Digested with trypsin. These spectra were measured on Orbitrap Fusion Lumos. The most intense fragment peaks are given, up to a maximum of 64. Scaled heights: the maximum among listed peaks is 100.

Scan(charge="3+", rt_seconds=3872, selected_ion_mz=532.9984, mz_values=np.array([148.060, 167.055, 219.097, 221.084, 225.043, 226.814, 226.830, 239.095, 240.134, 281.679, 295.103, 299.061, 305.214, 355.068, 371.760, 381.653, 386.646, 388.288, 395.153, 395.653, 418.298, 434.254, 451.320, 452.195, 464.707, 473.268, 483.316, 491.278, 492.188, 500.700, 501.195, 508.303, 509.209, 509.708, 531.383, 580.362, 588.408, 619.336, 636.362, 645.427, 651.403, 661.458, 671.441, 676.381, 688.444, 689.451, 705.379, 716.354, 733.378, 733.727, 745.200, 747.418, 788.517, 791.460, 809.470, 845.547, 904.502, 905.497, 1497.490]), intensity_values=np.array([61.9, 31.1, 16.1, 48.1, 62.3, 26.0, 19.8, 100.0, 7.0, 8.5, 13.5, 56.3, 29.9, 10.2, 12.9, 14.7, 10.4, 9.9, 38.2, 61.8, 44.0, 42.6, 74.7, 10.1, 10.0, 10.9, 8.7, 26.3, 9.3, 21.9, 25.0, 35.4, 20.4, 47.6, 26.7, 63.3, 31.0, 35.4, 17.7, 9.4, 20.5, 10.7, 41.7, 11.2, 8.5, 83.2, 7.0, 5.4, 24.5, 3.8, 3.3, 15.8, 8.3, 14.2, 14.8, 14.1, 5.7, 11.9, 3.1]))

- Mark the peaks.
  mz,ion
451.320,y1 +K[TMTpro]
580.362,y2 +Q[Deamidated]
651.403,y3 +A
809.470,y5 +GT
418.298,b1 +[TMTpro]-L
531.383,b2 +I
588.408,b3 +G
689.451,b4 +T
788.517,b5 +V
845.547,b6 +G
791.460,y5-H2O
671.441,b4-H2O
661.458,a4
305.214,whole tag

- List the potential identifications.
  * [TMTpro]-LIGTVGTAQ[Deamidated]K[TMTpro], firm, 99%

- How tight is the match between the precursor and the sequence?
  The mass error is -0.6 ppm, as the calculated m/z is 532.9987.

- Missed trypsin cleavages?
  No.

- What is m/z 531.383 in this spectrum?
  m/z 531.383 is assigned as b2, that is, the first 2 residues (LI), charge 1+.